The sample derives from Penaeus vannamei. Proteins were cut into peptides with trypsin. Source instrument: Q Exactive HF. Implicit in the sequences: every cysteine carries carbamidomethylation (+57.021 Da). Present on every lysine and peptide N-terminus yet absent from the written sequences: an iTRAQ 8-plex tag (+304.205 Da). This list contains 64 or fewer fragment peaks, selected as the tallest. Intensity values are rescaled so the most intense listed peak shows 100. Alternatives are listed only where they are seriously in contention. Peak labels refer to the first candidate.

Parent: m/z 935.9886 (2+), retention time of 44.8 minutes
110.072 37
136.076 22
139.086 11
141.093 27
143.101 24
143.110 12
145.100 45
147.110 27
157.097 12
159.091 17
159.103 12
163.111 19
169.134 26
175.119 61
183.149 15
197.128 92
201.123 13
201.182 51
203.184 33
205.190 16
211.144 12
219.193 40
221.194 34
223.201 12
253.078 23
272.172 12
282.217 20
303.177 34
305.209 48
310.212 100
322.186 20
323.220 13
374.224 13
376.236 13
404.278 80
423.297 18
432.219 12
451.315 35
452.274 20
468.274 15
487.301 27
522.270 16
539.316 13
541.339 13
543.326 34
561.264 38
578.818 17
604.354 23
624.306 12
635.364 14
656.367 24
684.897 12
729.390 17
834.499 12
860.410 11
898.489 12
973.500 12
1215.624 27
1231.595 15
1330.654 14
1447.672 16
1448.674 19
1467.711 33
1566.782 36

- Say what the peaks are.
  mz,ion
110.07,imm(H)
175.12,y1
303.18,y2
404.28,b1
432.22,y3
541.34,b2
561.26,y4
656.37,b3
860.41,y7
898.49,b5
973.50,y8
1215.62,y10
1330.65,y11
1467.71,y12

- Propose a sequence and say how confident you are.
  VHDLEIALDEEQR - 0.99